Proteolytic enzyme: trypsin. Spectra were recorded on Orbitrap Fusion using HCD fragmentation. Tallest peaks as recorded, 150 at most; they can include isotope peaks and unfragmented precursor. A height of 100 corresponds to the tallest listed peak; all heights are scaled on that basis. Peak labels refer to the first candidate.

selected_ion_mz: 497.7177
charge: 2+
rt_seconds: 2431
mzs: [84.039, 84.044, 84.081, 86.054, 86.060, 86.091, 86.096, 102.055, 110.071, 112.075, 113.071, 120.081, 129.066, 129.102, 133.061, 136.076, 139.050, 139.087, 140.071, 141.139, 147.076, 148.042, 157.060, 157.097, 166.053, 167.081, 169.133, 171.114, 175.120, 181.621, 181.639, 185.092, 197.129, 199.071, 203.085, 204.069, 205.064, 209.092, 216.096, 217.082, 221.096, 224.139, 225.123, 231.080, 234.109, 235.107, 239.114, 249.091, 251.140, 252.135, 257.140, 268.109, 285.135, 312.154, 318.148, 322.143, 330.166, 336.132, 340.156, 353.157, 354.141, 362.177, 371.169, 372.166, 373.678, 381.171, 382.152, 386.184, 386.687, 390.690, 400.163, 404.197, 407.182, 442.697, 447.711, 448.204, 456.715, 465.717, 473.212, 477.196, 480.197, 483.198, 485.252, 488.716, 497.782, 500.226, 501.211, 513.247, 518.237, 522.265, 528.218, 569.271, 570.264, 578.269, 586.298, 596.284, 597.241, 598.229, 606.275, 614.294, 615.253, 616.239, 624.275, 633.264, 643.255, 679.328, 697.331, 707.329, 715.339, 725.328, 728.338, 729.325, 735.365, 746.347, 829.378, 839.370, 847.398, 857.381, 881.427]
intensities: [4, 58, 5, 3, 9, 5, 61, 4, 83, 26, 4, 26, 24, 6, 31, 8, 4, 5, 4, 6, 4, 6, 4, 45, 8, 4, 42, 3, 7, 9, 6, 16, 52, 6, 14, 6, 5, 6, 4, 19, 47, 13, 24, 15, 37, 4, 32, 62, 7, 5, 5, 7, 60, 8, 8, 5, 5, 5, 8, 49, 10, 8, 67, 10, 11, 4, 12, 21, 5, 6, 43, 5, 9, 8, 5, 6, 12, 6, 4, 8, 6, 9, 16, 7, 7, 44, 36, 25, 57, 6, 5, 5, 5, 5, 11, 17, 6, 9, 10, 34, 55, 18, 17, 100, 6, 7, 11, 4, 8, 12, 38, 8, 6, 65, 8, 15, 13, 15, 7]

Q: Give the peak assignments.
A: 633.264 -> y(5), 110.071 -> imm. H, 371.169 -> y(3), 746.347 -> y(6), 249.091 -> b(2), 86.096 -> imm. L/I, 285.135 -> internal FH, 518.237 -> y(4), 615.253 -> y(5)-H2O, 353.157 -> y(3)-H2O, 221.096 -> a(2), 500.226 -> y(4)-H2O, 400.163 -> internal DFH, 728.338 -> y(6)-H2O, 234.109 -> y(2), 501.211 -> y(4)-NH3, 239.114 -> internal HT, 133.061 -> y(1), 120.081 -> imm. F, 513.247 -> internal LDFH, 386.184 -> internal FHT, 217.082 -> y(2)-NH3, 616.239 -> y(5)-NH3, 624.275 -> b(5), 185.092 -> b(2)-CH4SO, 231.080 -> b(2)-H2O, 847.398 -> y(7), 373.678 -> y(6)(2+), 697.331 -> b(6)-CH4SO, 354.141 -> y(3)-NH3, 372.166 -> b(6)-H2O(2+), 362.177 -> b(3), 312.154 -> internal TLD-H2O, 829.378 -> y(7)-H2O, 729.325 -> y(6)-NH3, 488.716 -> p-H2O(2+), 465.717 -> p-CH4SO(2+), 330.166 -> internal TLD, 257.140 -> internal FH-CO, 381.171 -> b(6)(2+), 216.096 -> y(2)-H2O

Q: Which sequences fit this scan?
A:
1. M[+15.9949]TLDFHTN	confident

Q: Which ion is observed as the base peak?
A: m/z 633.264 corresponds to y(5), i.e. the last 5 residues (DFHTN), charge 1+.

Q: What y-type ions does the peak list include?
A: y1, y2, y3, y4, y5, y6 and y7.

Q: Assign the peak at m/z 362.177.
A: The peak at m/z 362.177 is assigned to b(3), which represents the first 3 residues (MTL), charge 1+.

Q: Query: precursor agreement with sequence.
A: Calculation gives m/z 497.7186, hence an error of -1.7 ppm.